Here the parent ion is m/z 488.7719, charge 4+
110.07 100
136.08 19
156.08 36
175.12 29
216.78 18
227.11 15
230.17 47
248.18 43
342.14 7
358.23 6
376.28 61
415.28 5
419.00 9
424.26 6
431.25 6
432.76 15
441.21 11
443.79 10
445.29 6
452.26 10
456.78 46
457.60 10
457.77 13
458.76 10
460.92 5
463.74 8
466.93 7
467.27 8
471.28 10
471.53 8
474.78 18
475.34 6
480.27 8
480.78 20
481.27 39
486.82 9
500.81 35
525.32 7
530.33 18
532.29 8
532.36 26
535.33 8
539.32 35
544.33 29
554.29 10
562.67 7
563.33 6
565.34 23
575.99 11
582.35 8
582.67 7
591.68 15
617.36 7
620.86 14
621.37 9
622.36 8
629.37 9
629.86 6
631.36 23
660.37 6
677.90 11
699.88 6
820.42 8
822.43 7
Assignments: imm. H (110.07), whole tag (230.17), y1 (156.08), b6^2 (539.32), b8^2 (631.36), y2 (227.11), b12^3 (575.99), y4 (441.21), y5 (554.29), b9^3+i (467.27), b3 (532.29), b8-18^2 (622.36), b9^3 (466.93), y3 (342.14), b9^2 (699.88), b2 (431.25), y10^2 (660.37)
Best match: (+229.16)-SNTTSK(+229.16)PSHLVDAH, very high
Modifications: a TMT 6/10/11-plex tag on the N-terminus and a TMT 6/10/11-plex tag on K6; Theoretical neutral mass: 1951.0529 Da; Bond coverage: 10 of 13; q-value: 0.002; Measured neutral mass: 1951.058 Da; Termini: one end was not made by the enzyme

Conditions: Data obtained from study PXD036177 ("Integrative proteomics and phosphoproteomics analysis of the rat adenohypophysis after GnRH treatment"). Material from Rattus norvegicus was analysed. Recorded for this sample: material: adenohypophysis; multiplexed conditions: negative control and GnRH (gonadorelin) treated. The protein sample was treated with trypsin for digestion. Acquisition: HCD on Q Exactive HF.